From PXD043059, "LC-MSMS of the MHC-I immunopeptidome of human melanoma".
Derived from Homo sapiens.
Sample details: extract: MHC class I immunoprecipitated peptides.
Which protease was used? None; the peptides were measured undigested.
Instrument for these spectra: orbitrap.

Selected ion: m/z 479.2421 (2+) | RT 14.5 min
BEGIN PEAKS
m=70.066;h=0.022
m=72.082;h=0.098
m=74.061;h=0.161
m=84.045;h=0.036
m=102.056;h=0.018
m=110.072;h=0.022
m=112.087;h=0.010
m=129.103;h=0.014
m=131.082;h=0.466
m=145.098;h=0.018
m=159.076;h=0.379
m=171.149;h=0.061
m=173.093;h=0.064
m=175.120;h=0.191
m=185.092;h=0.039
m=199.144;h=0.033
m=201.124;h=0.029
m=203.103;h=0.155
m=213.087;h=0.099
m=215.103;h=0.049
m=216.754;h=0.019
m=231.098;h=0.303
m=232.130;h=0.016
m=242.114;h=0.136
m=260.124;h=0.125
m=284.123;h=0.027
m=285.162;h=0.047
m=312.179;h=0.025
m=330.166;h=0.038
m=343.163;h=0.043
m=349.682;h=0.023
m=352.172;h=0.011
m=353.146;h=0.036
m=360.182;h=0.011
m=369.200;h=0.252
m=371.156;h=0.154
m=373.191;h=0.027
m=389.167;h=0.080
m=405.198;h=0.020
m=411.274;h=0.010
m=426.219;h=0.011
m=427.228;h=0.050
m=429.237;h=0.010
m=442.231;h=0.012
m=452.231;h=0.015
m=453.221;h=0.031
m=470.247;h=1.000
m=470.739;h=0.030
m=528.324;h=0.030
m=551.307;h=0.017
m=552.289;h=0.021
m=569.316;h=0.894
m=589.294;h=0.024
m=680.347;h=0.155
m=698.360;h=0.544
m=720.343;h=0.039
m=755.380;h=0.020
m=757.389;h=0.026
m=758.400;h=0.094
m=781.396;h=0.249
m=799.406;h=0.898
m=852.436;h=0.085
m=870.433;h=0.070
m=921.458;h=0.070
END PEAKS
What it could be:
* SATEVTGHR - 0.99
Mods: none; Formula: C38H64N14O15; Monoisotopic mass: 956.4676 Da; Explained intensity: 88%; Bonds covered: 7 of 8; Protein match: Basigin (BSG, P35613); Protein's organism: Homo sapiens
Fragment matches: {"470.247": "y4", "799.406": "y7", "569.316": "y5", "698.360": "y6", "131.082": "a2", "159.076": "b2", "231.098": "TE internal", "369.200": "y3", "781.396": "y7-H2O", "175.120": "y1", "74.061": "T immonium", "680.347": "y6-H2O", "203.103": "TE-CO internal", "371.156": "b4-H2O", "242.114": "b3-H2O", "260.124": "b3", "213.087": "TE-H2O internal", "72.082": "V immonium", "852.436": "y8-H2O", "389.167": "b4", "173.093": "AT internal", "285.162": "y5²⁺", "330.166": "TEV internal", "84.045": "E-H2O immonium", "453.221": "y4-NH3", "201.124": "VT internal", "312.179": "y2", "349.682": "y6²⁺", "110.072": "H immonium", "552.289": "y5-NH3", "102.056": "E immonium", "145.098": "AT-CO internal", "551.307": "y5-H2O", "232.130": "a3", "352.172": "y3-NH3", "112.087": "R-NH3 immonium"}